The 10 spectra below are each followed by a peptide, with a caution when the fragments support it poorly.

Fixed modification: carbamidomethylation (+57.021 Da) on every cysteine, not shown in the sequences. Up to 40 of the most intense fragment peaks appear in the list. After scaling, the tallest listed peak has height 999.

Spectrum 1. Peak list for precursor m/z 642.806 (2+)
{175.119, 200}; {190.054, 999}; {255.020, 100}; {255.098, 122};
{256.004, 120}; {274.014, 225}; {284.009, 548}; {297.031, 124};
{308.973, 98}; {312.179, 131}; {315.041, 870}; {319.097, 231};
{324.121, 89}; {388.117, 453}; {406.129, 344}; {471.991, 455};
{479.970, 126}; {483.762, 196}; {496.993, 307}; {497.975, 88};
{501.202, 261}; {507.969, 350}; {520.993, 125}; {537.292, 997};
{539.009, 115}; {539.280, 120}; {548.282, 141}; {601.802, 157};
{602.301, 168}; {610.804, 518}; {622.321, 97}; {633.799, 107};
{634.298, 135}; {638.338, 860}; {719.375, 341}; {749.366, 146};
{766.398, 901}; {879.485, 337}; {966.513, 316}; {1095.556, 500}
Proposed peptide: [+42.0106]-M[+15.9949]ESLQTPQHR
Confidence in the match: confident, 99%
Other possibilities: nothing close
Mods: acetylation on the N-terminus and oxidation on M1; Formula: C52H85N17O19S; Explained intensity: 64%; Order not fixed by the main ion series: P7-Q8
Peak annotations:
y1: 175.12
b1: 190.05
b2-CH4SO: 255.10
y2: 312.18
b2: 319.10
b3-H2O: 388.12
b3: 406.13
y8++: 483.76
b4-H2O: 501.20
y4: 537.29
y9-H2O++: 539.28
y9++: 548.28
p-CH4SO++: 610.80
p-H2O++: 633.80
p-NH3++: 634.30
y5: 638.34
y6-NH3: 749.37
y6: 766.40
y7: 879.49
y8: 966.51
y9: 1095.56

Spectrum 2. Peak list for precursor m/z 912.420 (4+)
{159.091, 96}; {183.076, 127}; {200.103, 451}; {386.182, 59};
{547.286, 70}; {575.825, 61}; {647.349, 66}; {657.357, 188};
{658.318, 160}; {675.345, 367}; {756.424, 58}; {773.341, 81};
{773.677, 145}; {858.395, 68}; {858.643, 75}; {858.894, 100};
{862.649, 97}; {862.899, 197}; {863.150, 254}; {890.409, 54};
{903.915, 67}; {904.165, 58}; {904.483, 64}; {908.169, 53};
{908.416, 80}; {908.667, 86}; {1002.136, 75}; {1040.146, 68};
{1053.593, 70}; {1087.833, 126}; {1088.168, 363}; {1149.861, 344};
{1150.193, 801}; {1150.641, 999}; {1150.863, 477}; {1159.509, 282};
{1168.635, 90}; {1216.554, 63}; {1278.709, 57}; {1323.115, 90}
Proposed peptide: AQWGSNMQVTLIPTHDSEVM[+15.9949]REWYQETHEK
Confidence in the match: tentative, 60%
Other possibilities: nothing close
Peak annotations:
immonium W: 159.09
b2-NH3: 183.08
b2: 200.10
b3: 386.18
y18+++: 773.34
y18+++ iso1: 773.68
y28++++: 862.65
y28++++ iso1: 862.90
y28++++ iso2: 863.15
p-NH3++++: 908.17
p-NH3++++ iso1: 908.42
p-NH3++++ iso2: 908.67
b25+++: 1002.14
y27+++: 1087.83
y27+++ iso1: 1088.17
y28+++: 1149.86
y28+++ iso1: 1150.19
y18++: 1159.51
y21++: 1323.12

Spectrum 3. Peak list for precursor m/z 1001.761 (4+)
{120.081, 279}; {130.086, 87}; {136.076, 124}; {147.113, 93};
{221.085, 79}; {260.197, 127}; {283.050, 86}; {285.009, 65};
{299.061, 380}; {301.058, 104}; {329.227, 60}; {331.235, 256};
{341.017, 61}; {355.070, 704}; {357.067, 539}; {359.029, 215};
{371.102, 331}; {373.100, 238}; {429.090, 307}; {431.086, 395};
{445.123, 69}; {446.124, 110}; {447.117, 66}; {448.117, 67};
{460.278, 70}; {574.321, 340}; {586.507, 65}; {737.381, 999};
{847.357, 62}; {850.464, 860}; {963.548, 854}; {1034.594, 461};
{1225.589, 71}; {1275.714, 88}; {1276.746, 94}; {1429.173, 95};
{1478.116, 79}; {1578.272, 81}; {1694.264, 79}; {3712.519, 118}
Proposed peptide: LMEDLDRNKDQEVNFQEYVTFLGALALIYNEALK as its M+1 isotope
Confidence in the match: doubtful, 30%
Other possibilities: LMEDLDRNKDQEVN[+0.9840]FQEYVTFLGALALIYNEALK, doubtful, 20%; LMEDLDRNKDQEVNFQ[+0.9840]EYVTFLGALALIYNEALK, doubtful, 15%; LMEDLDRN[+0.9840]KDQEVNFQEYVTFLGALALIYNEALK, doubtful, 15%
Peak annotations (top candidate):
immonium F: 120.08
y1-NH3: 130.09
immonium Y: 136.08
y1: 147.11
y2: 260.20
y3: 331.24
y4: 460.28
y5: 574.32
y6: 737.38
y7: 850.46
y8: 963.55
y9: 1034.59
y12: 1275.71

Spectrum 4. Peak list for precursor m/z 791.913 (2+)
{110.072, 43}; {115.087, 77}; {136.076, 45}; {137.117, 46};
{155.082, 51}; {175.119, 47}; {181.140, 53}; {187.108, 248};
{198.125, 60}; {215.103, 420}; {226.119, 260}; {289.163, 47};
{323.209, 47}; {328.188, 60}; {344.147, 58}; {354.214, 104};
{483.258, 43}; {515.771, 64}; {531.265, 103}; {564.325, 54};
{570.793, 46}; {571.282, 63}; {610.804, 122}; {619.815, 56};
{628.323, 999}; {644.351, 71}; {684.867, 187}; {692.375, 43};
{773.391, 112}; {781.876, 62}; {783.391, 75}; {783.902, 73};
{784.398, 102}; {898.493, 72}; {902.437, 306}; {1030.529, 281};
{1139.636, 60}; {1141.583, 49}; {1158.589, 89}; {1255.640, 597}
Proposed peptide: DVLPQKEEINQGGR
Confidence in the match: confident, 99%
Other possibilities: nothing close
Mods: none; Formula: C66H111N21O24; Explained intensity: 79%; Order not fixed by the main ion series: D1-V2, N10-Q11
Peak annotations:
y1: 175.12
a2: 187.11
int(PQ-CO): 198.13
b2: 215.10
int(PQ): 226.12
y3: 289.16
b3: 328.19
int(PQK): 354.21
int(PQKE): 483.26
y9++: 515.77
y5: 531.27
y10-H2O++: 570.79
y10-NH3++: 571.28
y11-NH3++: 619.82
y11++: 628.32
y6: 644.35
y12++: 684.87
y7: 773.39
y8: 902.44
y9: 1030.53
y10: 1158.59
y11: 1255.64

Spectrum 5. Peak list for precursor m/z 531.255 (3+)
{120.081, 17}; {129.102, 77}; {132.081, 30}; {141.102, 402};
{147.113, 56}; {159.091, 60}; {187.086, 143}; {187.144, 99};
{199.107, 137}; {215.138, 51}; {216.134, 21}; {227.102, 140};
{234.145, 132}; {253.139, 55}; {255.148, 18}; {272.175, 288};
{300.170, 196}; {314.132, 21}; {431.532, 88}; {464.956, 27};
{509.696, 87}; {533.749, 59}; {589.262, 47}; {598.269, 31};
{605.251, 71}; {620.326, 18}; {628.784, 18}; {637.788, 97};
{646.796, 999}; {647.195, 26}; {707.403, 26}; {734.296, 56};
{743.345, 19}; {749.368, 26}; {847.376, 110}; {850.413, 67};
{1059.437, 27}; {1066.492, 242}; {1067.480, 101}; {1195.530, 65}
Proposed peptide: LWPESETEKEESK
Confidence in the match: confident, 99%
Other possibilities: nothing close
Mods: none; Formula: C69H106N16O27; Explained intensity: 67%; Order not fixed by the main ion series: L1-W2, S5-E6, K9-E11
Peak annotations:
y1-H2O: 129.10
y1: 147.11
immonium W: 159.09
int(PE-CO): 199.11
y2-H2O: 216.13
int(PE): 227.10
y2: 234.15
a2: 272.18
b2: 300.17
int(PES): 314.13
y11+++: 431.53
y9++: 533.75
y10-H2O++: 589.26
y10++: 598.27
y5: 620.33
y11-H2O++: 637.79
y11++: 646.80
y6: 749.37
y7: 850.41
y9: 1066.49
y10: 1195.53

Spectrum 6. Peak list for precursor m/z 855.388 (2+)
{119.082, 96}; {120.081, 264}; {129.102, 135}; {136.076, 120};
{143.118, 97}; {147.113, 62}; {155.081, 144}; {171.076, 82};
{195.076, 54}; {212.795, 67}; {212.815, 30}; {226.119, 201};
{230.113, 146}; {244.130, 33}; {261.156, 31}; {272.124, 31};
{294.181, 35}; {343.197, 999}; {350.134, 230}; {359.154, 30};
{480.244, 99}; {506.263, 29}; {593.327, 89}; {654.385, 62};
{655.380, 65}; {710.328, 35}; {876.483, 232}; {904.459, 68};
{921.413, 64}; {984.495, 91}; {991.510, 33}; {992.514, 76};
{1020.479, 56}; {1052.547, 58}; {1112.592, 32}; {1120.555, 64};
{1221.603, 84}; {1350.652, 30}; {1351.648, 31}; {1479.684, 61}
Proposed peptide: TQEETEDPSVIGEFK as its M+1 isotope
Confidence in the match: fairly confident, 90%
Other possibilities: nothing close
Mods: none; Formula: C73H113N17O30; Explained intensity: 35%; Order not fixed by the main ion series: T1-Q2, P8-V10, G12-E13
Peak annotations:
immonium F: 120.08
y1-H2O: 129.10
y1: 147.11
b2: 230.11
y2: 294.18
b3: 359.15
y4: 480.24
y5: 593.33
y8: 876.48
y9: 991.51
y9 iso1: 992.51
y10: 1120.56
y11: 1221.60
y12: 1350.65
y12 iso1: 1351.65
y13: 1479.68

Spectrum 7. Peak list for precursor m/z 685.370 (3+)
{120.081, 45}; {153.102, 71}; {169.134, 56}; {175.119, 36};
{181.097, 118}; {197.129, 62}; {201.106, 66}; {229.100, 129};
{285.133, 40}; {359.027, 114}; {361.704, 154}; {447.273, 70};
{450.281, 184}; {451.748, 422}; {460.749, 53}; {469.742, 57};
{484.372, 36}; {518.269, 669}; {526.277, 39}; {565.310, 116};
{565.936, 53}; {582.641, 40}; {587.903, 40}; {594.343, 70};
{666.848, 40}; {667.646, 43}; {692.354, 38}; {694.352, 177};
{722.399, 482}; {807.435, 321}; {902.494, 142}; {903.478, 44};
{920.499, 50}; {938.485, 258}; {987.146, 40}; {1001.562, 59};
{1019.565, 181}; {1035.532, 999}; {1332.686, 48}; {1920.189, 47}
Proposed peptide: PVIHFQPTVPMLEDKFR
Confidence in the match: confident, 99%
Other possibilities: nothing close
Mods: none; Formula: C96H148N24O24S; Explained intensity: 89%; Order not fixed by the main ion series: P1-V2, I3-H4, P7-T8, K15-F16
Peak annotations:
immonium F: 120.08
a2: 169.13
y1: 175.12
b2: 197.13
int(PM-CO): 201.11
int(PM): 229.10
int(HF): 285.13
b6++: 361.70
b4: 447.27
y3: 450.28
b8-H2O++: 451.75
b8++: 460.75
y7++: 469.74
y8++: 518.27
int(IHFQ): 526.28
y4: 565.31
b5: 594.34
y11++: 666.85
y5: 694.35
b6: 722.40
y6: 807.44
b8-H2O: 902.49
b8-NH3: 903.48
b8: 920.50
y7: 938.49
b9-H2O: 1001.56
b9: 1019.57
y8: 1035.53
y11: 1332.69

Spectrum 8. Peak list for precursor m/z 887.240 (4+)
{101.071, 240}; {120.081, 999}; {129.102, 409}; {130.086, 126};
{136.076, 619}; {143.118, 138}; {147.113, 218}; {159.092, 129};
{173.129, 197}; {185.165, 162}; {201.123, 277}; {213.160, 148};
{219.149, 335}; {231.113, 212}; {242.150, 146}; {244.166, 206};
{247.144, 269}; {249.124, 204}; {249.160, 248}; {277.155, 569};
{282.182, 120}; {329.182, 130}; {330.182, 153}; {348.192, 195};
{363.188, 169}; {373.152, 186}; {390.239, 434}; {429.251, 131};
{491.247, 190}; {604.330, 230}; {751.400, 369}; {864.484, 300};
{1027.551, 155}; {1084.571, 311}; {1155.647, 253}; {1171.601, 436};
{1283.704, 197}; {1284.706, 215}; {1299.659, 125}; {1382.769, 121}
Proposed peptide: FVTVQATFGTQVVEKVVLVSLQSGYLFIQTDK as its M+1 isotope
Confidence in the match: fairly confident, 85%
Other possibilities: nothing close
Mods: none; Formula: C165H262N38O48; Explained intensity: 81%; Order not fixed by the main ion series: F1-V2, V4-L21, T30-D31
Peak annotations:
immonium Q: 101.07
immonium F: 120.08
y1-H2O: 129.10
y1-NH3: 130.09
immonium Y: 136.08
y1: 147.11
int(VT-CO): 173.13
int(VL-CO): 185.17
int(VT): 201.12
int(VL): 213.16
a2: 219.15
int(TF-H2O): 231.11
int(LQ): 242.15
b2: 247.14
int(TF): 249.12
int(YL-CO): 249.16
int(YL): 277.16
int(TVQ): 329.18
b3-H2O: 330.18
b3: 348.19
y3: 363.19
b4-H2O: 429.25
y4: 491.25
y5: 604.33
y6: 751.40
y7: 864.48
y8: 1027.55
y9: 1084.57
y10: 1171.60
y11: 1299.66

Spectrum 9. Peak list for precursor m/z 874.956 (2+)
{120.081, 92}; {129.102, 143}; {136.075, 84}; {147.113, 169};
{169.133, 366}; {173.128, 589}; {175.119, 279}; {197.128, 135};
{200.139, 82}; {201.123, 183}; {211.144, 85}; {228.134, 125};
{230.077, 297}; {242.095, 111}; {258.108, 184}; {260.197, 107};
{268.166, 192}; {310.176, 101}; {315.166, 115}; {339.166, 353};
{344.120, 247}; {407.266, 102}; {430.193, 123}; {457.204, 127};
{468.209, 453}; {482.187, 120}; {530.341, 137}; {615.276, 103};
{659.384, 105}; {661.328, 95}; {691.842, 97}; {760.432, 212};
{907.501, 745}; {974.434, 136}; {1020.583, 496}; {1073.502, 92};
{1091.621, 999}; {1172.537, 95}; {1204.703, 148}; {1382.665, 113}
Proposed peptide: SINDN[+0.9840]IAIFTEVQKR
Confidence in the match: leaning, 75%
Other possibilities: SINDNIAIFTEVQKR as its M+1 isotope, doubtful, 15%
Peak annotations (top candidate):
immonium F: 120.08
a2: 173.13
y1: 175.12
int(IN-CO): 200.14
b2: 201.12
int(IN): 228.13
int(ND): 230.08
b3: 315.17
b4: 430.19
y4: 530.34
y5: 659.38
y6: 760.43
y7: 907.50
y8: 1020.58
y9: 1091.62
y10: 1204.70

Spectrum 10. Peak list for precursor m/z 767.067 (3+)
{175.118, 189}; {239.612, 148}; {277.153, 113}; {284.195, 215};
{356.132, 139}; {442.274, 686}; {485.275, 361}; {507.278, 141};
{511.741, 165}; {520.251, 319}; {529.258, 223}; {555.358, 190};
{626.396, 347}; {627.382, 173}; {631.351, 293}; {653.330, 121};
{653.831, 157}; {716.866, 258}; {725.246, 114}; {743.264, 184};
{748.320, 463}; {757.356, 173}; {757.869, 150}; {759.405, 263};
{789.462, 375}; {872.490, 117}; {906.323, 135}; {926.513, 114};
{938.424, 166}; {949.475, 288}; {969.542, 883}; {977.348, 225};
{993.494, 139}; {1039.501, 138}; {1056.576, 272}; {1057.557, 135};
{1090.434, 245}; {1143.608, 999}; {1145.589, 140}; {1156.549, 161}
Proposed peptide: [+42.0106]-LKETIDNNSVSSPLQSLQQR
Confidence in the match: confident, 99%
Other possibilities: nothing close
Mods: acetylation on the N-terminus; Formula: C96H163N29O36; Explained intensity: 42%; Order not fixed by the main ion series: L1-K2, E3-S9, S16-Q19
Peak annotations:
y1: 175.12
b2: 284.20
y8++: 485.28
b9-H2O++: 520.25
b9++: 529.26
y5: 631.35
y6: 759.41
y7: 872.49
y8: 969.54
b9-H2O: 1039.50
y9: 1056.58
y10: 1143.61

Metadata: Taxon: Homo sapiens. The digest was prepared with trypsin. The method of fragmentation was HCD.